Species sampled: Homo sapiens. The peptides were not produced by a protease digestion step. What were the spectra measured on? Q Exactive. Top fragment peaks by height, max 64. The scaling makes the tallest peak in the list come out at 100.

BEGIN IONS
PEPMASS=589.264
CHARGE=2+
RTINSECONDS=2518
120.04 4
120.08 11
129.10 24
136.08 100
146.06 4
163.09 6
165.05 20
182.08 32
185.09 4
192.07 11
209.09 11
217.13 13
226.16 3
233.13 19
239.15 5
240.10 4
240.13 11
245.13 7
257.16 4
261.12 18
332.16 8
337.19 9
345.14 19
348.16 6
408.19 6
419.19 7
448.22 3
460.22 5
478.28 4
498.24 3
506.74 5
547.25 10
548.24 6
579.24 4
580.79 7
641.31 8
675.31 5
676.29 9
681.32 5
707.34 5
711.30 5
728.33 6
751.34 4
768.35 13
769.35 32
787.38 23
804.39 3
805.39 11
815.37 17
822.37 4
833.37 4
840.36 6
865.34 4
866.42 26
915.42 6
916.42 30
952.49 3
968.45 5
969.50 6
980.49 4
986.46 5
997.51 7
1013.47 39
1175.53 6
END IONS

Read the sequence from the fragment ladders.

The uncharged mass of the precursor at m/z 589.264 (2+) is 1176.513 Da.

The b series is read from the N-terminus and starts from a proton (1.007):
b2 185.09: +184.08 = a gap, perhaps P + S
b3 348.16: +163.07 = Y
b4 419.19: +71.03 = A
b5 547.25: +128.06 = Q
b6 675.31: +128.06 = Q
b8 833.37: +158.06 = a gap, perhaps A + S, or G + T
What is left from the last b ion to MH+ less water: 326.14 = perhaps Y + Y

Putting the steps together: [gap 184.08]YAQQ[gap 158.06][gap 326.14]. This is not a full sequence.

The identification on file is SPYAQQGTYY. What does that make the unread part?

- SP: calculated 184.085, observed 184.08
- GT: calculated 158.069, observed 158.06
- YY: calculated 326.127, observed 326.14
Calculated mass 1176.509 Da; observed 1176.513 Da.

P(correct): 99%
Assignments: [(182.08, "y1 +Y"), (345.14, "y2 +Y"), (185.09, "b2 +SP"), (348.16, "b3 +Y"), (419.19, "b4 +A"), (547.25, "b5 +Q"), (675.31, "b6 +Q"), (833.37, "b8 +GT"), (815.37, "b8-H2O"), (805.39, "a8"), (332.16, "PYA internal"), (460.22, "PYAQ internal"), (136.08, "imm. Y")]